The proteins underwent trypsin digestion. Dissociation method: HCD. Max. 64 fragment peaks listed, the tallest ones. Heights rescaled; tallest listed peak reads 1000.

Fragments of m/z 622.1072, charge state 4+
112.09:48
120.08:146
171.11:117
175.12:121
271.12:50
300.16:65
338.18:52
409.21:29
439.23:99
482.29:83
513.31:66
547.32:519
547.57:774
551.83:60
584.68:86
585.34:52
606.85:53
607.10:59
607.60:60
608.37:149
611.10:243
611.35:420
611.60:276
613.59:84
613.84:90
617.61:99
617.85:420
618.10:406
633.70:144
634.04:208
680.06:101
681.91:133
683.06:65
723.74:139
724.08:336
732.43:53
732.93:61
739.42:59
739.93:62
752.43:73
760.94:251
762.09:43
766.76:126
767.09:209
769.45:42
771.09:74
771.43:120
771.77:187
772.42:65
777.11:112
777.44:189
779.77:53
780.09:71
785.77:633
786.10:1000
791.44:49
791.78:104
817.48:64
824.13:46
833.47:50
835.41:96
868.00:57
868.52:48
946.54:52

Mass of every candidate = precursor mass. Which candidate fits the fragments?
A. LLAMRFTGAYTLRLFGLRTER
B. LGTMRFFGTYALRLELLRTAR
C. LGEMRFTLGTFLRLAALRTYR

Choose C, LGEMRFTLGTFLRLAALRTYR. b and y ions matched: 6 for A, 5 for B and 14 for C.

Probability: 0.99
Assignments: y18^4 13C 547.57 | y18^4 547.32 | parent-17^4 617.85 | parent-17^4 13C 618.10 | y13-17^2 760.94 | y16^3 13C 634.04 | b20^3 13C2 771.77 | y10-17^2 608.37 | F immonium 120.08 | y16^3 633.70 | y11-17^2 681.91 | y1 175.12 | b20^3 13C 771.43 | b2 171.11 | y3 439.23 | b7 835.41 | y15^3 584.68 | y8^2 482.29 | b20^3 771.09 | y13^3 513.31 | b3 300.16 | b18^3 683.06 | y14-17^2 817.48 | y12-17^2 13C 732.93 | y9-17^2 551.83 | y15-17^2 868.00 | y12-17^2 732.43 | y8-17 946.54 | y2 338.18 | y7-17 833.47 | y20^3 791.44 | R-17 immonium 112.09 | y13^2 769.45 | b7-18^2 409.21